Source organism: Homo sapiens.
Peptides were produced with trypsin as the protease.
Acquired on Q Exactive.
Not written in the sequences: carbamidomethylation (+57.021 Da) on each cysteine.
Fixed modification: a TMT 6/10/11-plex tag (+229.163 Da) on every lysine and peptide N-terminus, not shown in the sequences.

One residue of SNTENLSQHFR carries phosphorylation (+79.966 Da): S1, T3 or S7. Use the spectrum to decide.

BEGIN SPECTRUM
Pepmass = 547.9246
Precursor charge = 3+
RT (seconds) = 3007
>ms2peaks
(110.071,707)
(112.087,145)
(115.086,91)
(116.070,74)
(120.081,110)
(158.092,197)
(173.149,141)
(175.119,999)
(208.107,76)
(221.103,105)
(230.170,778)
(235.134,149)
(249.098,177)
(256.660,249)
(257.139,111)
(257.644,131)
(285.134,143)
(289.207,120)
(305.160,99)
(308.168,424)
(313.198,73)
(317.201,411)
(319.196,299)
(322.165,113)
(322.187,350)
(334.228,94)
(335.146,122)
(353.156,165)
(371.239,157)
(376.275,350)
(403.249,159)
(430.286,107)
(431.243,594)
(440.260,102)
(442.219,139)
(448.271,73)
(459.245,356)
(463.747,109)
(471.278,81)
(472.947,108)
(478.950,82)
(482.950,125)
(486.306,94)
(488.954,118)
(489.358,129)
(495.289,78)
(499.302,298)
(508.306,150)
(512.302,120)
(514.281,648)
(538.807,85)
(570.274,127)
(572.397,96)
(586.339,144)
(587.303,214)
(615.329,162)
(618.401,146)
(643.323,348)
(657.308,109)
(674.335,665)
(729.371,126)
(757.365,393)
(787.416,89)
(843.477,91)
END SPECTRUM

The site of modification is T3; the peptide is SNT[Phospho]ENLSQHFR. The modification must be on T3, not on S1, to fit b1 at 317.201 and b2 at 431.243. The modification must be on T3, not on S7, to fit y5 at 674.335 and y6 at 787.416.

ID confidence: firm
Fragment assignments:
175.119 y1
322.187 y2
459.245 y3
587.303 y4
674.335 y5
787.416 y6
317.201 b1
431.243 b2
158.092 y1-NH3
305.160 y2-NH3
442.219 y3-NH3
570.274 y4-NH3
657.308 y5-NH3
514.281 b3-H3PO4
643.323 b4-H3PO4
757.365 b5-H3PO4
289.207 a1
403.249 a2
257.139 int HF-CO
285.134 int HF
335.146 int SQH-H2O
353.156 int SQH
110.071 immonium H
112.087 immonium R-NH3
120.081 immonium F
230.170 intact tag